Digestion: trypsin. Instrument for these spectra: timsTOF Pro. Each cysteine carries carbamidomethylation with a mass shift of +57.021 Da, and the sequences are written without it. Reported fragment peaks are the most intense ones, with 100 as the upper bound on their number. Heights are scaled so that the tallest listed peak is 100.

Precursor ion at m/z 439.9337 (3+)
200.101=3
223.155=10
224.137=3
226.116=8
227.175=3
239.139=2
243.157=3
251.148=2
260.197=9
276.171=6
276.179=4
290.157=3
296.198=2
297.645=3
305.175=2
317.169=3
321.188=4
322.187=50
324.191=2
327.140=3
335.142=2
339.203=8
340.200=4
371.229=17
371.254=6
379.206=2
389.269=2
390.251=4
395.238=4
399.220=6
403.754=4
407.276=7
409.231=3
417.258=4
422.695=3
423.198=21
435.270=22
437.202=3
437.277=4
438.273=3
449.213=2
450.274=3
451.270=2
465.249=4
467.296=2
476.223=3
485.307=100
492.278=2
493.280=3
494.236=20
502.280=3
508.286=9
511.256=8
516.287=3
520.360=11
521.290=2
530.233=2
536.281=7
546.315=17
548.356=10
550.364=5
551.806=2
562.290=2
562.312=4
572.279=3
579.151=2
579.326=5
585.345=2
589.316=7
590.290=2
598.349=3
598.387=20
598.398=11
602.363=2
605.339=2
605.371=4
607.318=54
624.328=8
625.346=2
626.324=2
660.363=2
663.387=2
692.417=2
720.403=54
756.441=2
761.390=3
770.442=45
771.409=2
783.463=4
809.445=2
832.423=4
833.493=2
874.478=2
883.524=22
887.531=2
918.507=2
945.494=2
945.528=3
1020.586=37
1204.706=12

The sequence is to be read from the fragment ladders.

The precursor sits at m/z 439.9337 with charge 3+, so the neutral mass is 1316.779 Da.

y series, reading in from the C-terminus, initial value water plus a proton (19.018):
y2 260.197: +241.179 = a gap, perhaps K + L/I
y4 485.307: +225.110 = a gap, perhaps P + Q
y5 598.387: +113.080 = L/I
y7 770.442: +172.055 = a gap, perhaps D + G
y8 883.524: +113.082 = L/I
y9 1020.586: +137.062 = H
y11 1204.706: +184.120 = a gap, perhaps A + L/I
Mass difference, last y ion to MH+: 113.08 = L/I

Take a proton (1.007) as the start and read the b series from the N-terminus:
b2 227.175: +226.168 = a mass that would fit L/I + L/I
b4 435.270: +208.095 = a gap, perhaps A + H
b5 548.356: +113.086 = L/I
b6 605.371: +57.015 = G
b7 720.403: +115.032 = D
b8 833.493: +113.090 = L/I

Joining the ladders at b 227.175 and y 1204.706: 113.09 = L/I
Joining the ladders at b 227.175 and y 1020.586: 71.03 = A

Together the steps give LLAHLGDL[225.110][241.179], with each open stretch written as its mass. Read L as L or I.

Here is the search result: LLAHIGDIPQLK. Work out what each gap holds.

PQ weighs 225.111, for the gap of 225.110.
LK weighs 241.179, for the gap of 241.179.
The peptide's calculated mass is 1316.782 Da.

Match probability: 0.99
Ions assigned: internal HI-CO 223.155 | b2 227.175 | y4(2+) 243.157 | internal HI 251.148 | y2 260.197 | internal LAH 322.187 | internal IPQ 339.203 | y3-NH3 371.229 | internal AHIG 379.206 | internal IGDI 399.220 | a4 407.276 | b4-H2O 417.258 | internal HIGD 423.198 | b4 435.270 | y4-H2O 467.296 | y4 485.307 | y9-NH3(2+) 502.280 | a5 520.360 | b10-NH3(2+) 521.290 | y10(2+) 546.315 | b5 548.356 | y5 598.387 | b6 605.371 | b7 720.403 | y7 770.442 | b8 833.493 | y8 883.524 | y9 1020.586 | y11 1204.706